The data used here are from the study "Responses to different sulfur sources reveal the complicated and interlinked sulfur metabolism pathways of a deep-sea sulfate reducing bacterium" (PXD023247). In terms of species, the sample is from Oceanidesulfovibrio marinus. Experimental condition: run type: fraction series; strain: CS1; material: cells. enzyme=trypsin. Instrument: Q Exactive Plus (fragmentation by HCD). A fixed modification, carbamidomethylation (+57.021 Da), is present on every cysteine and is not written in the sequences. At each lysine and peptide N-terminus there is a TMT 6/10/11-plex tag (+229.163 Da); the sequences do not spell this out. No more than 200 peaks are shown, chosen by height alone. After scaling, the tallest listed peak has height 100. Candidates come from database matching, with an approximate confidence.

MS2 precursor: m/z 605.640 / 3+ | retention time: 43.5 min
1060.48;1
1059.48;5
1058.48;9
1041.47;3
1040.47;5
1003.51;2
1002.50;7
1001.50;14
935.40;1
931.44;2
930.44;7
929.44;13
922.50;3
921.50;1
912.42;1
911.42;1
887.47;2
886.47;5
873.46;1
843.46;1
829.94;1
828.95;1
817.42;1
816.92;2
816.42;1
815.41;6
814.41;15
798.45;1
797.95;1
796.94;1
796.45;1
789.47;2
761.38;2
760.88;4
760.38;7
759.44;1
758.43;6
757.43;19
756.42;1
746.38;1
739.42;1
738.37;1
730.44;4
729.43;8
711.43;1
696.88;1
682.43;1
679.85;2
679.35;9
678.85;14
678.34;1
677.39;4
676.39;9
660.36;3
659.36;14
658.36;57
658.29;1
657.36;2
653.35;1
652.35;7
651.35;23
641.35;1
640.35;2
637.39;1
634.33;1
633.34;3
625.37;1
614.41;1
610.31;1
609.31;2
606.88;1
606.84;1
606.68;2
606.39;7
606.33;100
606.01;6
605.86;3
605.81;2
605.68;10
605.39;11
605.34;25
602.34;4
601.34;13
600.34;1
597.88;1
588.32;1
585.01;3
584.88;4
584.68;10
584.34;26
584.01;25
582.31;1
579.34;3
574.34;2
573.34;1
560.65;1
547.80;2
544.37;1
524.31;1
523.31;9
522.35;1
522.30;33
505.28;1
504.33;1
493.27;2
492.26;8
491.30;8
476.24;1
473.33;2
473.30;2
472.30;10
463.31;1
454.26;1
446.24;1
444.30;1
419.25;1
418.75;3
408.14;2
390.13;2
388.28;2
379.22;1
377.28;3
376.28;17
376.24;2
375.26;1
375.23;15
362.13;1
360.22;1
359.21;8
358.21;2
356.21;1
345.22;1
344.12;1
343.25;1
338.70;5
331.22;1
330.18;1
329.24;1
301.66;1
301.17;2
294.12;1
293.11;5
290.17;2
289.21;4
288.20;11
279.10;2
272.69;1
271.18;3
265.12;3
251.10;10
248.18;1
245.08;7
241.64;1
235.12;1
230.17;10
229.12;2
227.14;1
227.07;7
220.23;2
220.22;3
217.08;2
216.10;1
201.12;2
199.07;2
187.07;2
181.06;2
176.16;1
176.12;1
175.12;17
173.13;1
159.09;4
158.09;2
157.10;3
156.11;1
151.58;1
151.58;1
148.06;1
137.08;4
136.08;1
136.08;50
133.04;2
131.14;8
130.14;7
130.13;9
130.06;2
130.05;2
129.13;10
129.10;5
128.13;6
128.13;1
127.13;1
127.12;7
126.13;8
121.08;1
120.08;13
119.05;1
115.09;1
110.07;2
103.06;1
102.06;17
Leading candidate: ELEGVEDYEFSLR
Probability: 99%
Mods: only the fixed ones
Formula: C78[13C]4H124N17[15N]O28
Intensity explained: 58%
Bonds covered: 12 of 12
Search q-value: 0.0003
Source protein: Glycosyltransferase family 2 protein (DQK91_06505, A0A6P1ZLW8)
Measured neutral mass: 1813.898 Da
Fragment ions:
102.06 immonium E
103.06 immonium E M+1
120.08 immonium F
121.08 immonium F M+1
126.13 reporter
127.12 reporter
127.13 reporter
128.13 reporter
128.13 reporter
129.10 int(GV-CO)
129.13 reporter
130.13 reporter
130.14 reporter
131.14 reporter
136.08 immonium Y
137.08 immonium Y M+1
157.10 int(GV)
158.09 y1-NH3
173.13 int(SL-CO)
175.12 y1
176.12 y1 M+1
187.07 int(EG)
201.12 int(SL)
217.08 int(ED-CO)
227.07 int(ED-H2O)
229.12 int(VE)
230.17 whole tag
245.08 int(ED)
251.10 int(DY-CO)
265.12 int(YE-CO)
271.18 y2-NH3
279.10 int(DY)
288.20 y2
289.21 y2 M+1
293.11 int(YE)
294.12 int(YE) M+1
331.22 a1
358.21 y3-NH3
359.21 b1
360.22 b1 M+1
375.23 y3
376.24 y3 M+1
390.13 int(EDY-H2O)
408.14 int(EDY)
444.30 a2
472.30 b2
473.30 b2 M+1
505.28 y4-NH3
522.30 y4
523.31 y4 M+1
524.31 y4 M+2
573.34 a3
601.34 b3
602.34 b3 M+1
633.34 y5-H2O
640.35 b4-H2O
641.35 b4-H2O M+1
651.35 y5
652.35 y5 M+1
653.35 y5 M+2
658.36 b4
659.36 b4 M+1
660.36 b4 M+2
729.43 a5
730.44 a5 M+1
739.42 b5-H2O
757.43 b5
758.43 b5 M+1
759.44 b5 M+2
814.41 y6
815.41 y6 M+1
816.42 y6 M+2
817.42 y6 M+3
886.47 b6
887.47 b6 M+1
911.42 y7-H2O
912.42 y7-H2O M+1
929.44 y7
930.44 y7 M+1
931.44 y7 M+2
1001.50 b7
1002.50 b7 M+1
1003.51 b7 M+2
1040.47 y8-H2O
1041.47 y8-H2O M+1
1058.48 y8
1059.48 y8 M+1
1060.48 y8 M+2